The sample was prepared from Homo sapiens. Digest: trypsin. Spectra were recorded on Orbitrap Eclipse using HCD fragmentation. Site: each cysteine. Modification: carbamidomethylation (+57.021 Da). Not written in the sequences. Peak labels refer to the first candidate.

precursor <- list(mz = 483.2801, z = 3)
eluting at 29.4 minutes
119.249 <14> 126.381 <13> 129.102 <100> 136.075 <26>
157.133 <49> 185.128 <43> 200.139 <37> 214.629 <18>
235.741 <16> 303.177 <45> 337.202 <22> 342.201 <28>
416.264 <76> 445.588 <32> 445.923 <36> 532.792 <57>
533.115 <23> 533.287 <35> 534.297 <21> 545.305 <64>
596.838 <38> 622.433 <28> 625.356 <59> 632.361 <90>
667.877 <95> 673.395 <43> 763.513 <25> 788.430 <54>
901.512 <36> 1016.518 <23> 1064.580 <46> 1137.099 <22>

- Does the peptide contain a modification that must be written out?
  The answer is no.

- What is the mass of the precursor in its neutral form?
  Multiplying (m/z − 1.00728) by 3 gives a neutral mass of 1446.818 Da.

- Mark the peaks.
  303.177 y3; 416.264 y4; 545.305 y5; 673.395 y6; 337.202 y6^2+; 788.430 y7; 901.512 y8; 1064.580 y9; 532.792 y9^2+; 596.838 y10^2+; 632.361 y11^2+; 667.877 y12^2+; 445.588 y12^3+; 185.128 b2; 157.133 a2; 200.139 int AK; 136.075 imm(Y); 445.923 y12^3+ M+1

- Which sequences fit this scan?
  LAAKYLDKELAGR [near certain]